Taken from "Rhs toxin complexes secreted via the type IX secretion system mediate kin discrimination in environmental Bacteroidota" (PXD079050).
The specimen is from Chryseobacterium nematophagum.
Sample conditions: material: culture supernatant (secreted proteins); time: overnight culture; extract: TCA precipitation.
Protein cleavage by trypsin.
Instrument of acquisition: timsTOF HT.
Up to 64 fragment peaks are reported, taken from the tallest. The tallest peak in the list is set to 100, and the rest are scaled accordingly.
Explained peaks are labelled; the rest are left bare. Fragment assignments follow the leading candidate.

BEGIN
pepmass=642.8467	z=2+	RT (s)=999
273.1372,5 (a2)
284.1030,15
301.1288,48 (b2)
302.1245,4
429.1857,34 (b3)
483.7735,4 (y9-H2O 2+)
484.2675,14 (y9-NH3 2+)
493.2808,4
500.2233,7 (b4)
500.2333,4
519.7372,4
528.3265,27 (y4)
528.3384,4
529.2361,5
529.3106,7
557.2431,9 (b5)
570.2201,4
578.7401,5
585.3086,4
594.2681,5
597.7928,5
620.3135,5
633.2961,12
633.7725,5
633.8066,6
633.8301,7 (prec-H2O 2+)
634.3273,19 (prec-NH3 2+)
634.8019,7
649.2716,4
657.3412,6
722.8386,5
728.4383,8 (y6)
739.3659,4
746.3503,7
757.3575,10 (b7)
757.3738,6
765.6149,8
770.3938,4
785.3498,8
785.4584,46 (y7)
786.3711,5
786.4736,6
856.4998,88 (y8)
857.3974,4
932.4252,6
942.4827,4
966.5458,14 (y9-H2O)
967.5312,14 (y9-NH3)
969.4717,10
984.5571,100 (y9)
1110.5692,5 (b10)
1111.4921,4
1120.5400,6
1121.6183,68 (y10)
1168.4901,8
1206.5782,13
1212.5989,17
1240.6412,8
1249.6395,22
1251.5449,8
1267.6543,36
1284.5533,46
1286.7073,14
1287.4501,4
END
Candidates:
  YHQAGSIPQKR - high
Modified residues: none
Elemental formula: C56H89N19O16
Precursor mass error: +4.2 ppm
Cleavages seen: 7 of 10
Order taken from the database: S6-I7, P8-K10